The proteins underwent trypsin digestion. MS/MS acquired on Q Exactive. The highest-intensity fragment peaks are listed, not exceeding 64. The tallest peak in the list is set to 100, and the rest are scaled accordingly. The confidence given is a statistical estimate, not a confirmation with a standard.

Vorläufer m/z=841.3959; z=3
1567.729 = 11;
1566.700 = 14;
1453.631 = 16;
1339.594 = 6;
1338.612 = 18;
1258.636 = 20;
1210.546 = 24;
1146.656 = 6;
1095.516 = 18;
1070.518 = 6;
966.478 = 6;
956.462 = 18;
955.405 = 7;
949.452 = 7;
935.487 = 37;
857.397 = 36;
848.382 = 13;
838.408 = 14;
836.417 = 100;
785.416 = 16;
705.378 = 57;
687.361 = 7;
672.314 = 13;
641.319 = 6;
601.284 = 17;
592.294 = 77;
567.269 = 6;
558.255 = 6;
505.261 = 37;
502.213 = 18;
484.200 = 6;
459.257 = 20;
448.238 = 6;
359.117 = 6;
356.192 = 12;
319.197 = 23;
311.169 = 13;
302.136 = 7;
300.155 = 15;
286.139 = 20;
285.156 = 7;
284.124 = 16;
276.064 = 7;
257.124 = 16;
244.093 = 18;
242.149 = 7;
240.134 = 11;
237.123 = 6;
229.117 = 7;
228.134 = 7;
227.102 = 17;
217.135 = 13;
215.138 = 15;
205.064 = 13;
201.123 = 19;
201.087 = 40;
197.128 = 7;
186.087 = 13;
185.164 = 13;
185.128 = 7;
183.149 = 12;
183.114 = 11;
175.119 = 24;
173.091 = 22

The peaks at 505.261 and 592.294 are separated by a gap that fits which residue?
The residue matching the gap of 87.033 is serine (S), residue mass 87.032.

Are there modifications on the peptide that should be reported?
The answer is yes: carbamidomethylation on C16.

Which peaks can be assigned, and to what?
319.20	y3 +TAK
448.24	y4 +E
505.26	y5 +G
592.29	y6 +S
705.38	y7 +L
836.42	y8 +M
935.49	y9 +V
1095.52	y10 +C[Carbamidomethyl]
1210.55	y11 +D
1338.61	y13 +GA
1453.63	y14 +D
1566.70	y15 +L
201.09	b2 +AE
300.16	b3 +V
502.21	b5 +SD
601.28	b6 +V
672.31	b7 +A
857.40	b9 +NA
956.46	b10 +V
201.12	y2-NH3
687.36	y7-H2O
484.20	b5-H2O
173.09	a2
186.09	int(AN)
229.12	int(EV)
244.09	int(DGA)
257.12	int(ANA)
276.06	int(DC[Carbamidomethyl])
284.12	int(VSD-H2O)
285.16	int(VAN)
286.14	int(DVA)
302.14	int(VSD)
356.19	int(VANA)
359.12	int(DGAD)

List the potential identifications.
AEVSDVANAVLDGADC[Carbamidomethyl]VMLSGETAK (prob. 99%)

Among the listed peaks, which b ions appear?
b2, b3, b5, b6, b7, b9 and b10.

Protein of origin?
Pyruvate kinase (PANT1444_LOCUS1237, A0A7S0DXP1), residues 8 to 32.

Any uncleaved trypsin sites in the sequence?
No site was missed.

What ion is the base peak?
It is y8 at m/z 836.417: the last 8 residues (MLSGETAK), charge 1+.